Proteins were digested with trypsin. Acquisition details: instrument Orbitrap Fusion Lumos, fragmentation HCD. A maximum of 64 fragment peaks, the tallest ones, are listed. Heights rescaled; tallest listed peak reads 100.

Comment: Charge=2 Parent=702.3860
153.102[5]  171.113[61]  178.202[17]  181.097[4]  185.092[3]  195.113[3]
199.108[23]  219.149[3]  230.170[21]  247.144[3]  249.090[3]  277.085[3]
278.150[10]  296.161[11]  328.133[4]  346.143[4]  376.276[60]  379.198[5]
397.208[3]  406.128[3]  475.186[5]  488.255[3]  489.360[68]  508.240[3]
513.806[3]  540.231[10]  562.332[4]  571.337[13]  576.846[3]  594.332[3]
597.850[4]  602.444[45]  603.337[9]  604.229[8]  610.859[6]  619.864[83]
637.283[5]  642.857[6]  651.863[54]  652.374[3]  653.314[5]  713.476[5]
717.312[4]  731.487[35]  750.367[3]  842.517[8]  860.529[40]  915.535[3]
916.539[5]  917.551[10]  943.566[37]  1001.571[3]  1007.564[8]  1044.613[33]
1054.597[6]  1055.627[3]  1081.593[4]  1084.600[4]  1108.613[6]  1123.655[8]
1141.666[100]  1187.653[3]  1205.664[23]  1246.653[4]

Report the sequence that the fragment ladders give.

Since the precursor at m/z 702.3860 has charge 2+, its neutral mass is 1402.757 Da.

The y ladder begins at 19.018 (water plus a proton) and is read from the C-terminus:
y1 376.276: +357.258 = K(+229.16)
y2 489.360: +113.084 = L/I
y3 602.444: +113.084 = L/I
y4 731.487: +129.043 = E
y5 860.529: +129.042 = E
y6 1007.564: +147.035 = M(+15.99)
y7 1108.613: +101.049 = T
y8 1205.664: +97.051 = P
From: last y ion; to: whole peptide (MH+); difference: 198.10 = a gap, perhaps P + T

Take a proton (1.007) as the start and read the b series from the N-terminus:
b2 199.108: +198.101 = a gap, perhaps P + T
b3 296.161: +97.053 = P
b4 397.208: +101.047 = T

Reading, N- to C-terminus: [198.101]PTM[+15.9949]EELLK[+229.1629] (unresolved stretches are given as masses). I and L are not distinguished.

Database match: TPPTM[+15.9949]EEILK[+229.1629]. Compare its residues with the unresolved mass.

TP weighs 198.100, for the gap of 198.101.
Peptide mass: 1402.758 Da (calculated).

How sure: 0.99
Ion assignments: a2+ = 171.11, b2-H2O+ = 181.10, int PP = 195.11, b2+ = 199.11, cleaved tag = 230.17, int TM[+15.9949] = 249.09, int M[+15.9949]E = 277.09, b3-H2O+ = 278.15, b3+ = 296.16, int PTM[+15.9949]-H2O = 328.13, int PTM[+15.9949] = 346.14, y1+ = 376.28, b4-H2O+ = 379.20, b4+ = 397.21, int M[+15.9949]EE = 406.13, int PTM[+15.9949]E = 475.19, y2+ = 489.36, y8-CH4SO++ = 571.34, y8-H2O++ = 594.33, y3+ = 602.44, y8++ = 603.34, int PTM[+15.9949]EE = 604.23, y9-CH4SO++ = 619.86, y9-H2O++ = 642.86, y9++ = 651.86, y4-H2O+ = 713.48, int PTM[+15.9949]EEI = 717.31, y4+ = 731.49, y5-H2O+ = 842.52, y5+ = 860.53, y6-CH4SO+ = 943.57, y6+ = 1007.56, y7-CH4SO+ = 1044.61, y7+ = 1108.61, y8-CH4SO+ = 1141.67, y8-H2O+ = 1187.65, y8+ = 1205.66